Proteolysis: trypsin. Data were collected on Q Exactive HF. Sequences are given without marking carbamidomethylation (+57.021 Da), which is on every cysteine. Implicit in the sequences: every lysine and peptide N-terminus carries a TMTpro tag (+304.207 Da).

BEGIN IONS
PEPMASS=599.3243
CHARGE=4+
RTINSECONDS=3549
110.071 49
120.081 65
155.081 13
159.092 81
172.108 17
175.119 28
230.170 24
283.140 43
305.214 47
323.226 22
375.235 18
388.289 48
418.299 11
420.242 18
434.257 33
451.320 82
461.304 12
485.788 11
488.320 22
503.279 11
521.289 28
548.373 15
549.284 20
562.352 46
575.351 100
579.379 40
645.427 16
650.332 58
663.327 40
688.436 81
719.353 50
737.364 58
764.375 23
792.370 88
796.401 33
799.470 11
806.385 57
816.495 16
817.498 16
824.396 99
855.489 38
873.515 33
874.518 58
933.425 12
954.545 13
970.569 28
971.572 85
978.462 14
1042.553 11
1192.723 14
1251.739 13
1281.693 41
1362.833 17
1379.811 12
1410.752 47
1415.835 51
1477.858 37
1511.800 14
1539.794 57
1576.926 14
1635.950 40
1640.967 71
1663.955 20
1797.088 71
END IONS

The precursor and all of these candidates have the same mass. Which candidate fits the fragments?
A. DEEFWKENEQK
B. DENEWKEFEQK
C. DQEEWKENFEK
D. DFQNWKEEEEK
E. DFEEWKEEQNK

It's B: DENEWKEFEQK. Matched b and y ions per candidate: 4 for A, 9 for B, 3 for C, 2 for D and 2 for E.

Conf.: 99%
Identified fragments:
ion	m/z
y1 +K	451.320
y2 +Q	579.379
y4 +FE	855.489
b1 +D	420.242
b2 +E	549.284
b3 +N	663.327
b4 +E	792.370
b6 +WK	1410.752
b7 +E	1539.794
y2-NH3	562.352
a2	521.289
a4	764.375
a7	1511.800
F immonium	120.081
W immonium	159.092
tag ion	305.214